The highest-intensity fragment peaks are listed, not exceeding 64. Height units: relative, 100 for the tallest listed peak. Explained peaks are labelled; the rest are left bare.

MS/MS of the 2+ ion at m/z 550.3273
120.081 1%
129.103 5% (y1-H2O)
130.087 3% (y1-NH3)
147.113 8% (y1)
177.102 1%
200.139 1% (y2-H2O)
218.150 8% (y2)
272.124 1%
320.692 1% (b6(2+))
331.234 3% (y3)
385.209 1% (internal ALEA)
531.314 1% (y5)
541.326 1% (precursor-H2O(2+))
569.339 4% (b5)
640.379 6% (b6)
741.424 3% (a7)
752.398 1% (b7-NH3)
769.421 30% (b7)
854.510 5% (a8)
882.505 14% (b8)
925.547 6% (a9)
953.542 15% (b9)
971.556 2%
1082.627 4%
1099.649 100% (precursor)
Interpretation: RVALEAELAK
Reliability: 99%
Runners-up: none close
Modified residues: none | Explained intensity: 96% | Backbone bonds with an ion: 5 of 9

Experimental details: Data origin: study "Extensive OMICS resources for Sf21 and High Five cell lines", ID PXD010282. The study covers Spodoptera frugiperda and Trichoplusia ni. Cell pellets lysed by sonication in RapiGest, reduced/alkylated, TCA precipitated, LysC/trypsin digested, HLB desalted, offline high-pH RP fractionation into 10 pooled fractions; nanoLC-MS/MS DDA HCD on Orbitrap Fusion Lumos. Experimental condition: strain: High Five; material: cells; extract: tryptic peptides, high pH reversed-phase prefractionated; method: MaxQuant Andromeda peak list, HCD FTMS. The digest was prepared with trypsin. These are deconvoluted peaks, so an ion of higher charge, the precursor included, can appear at its 1+ m/z.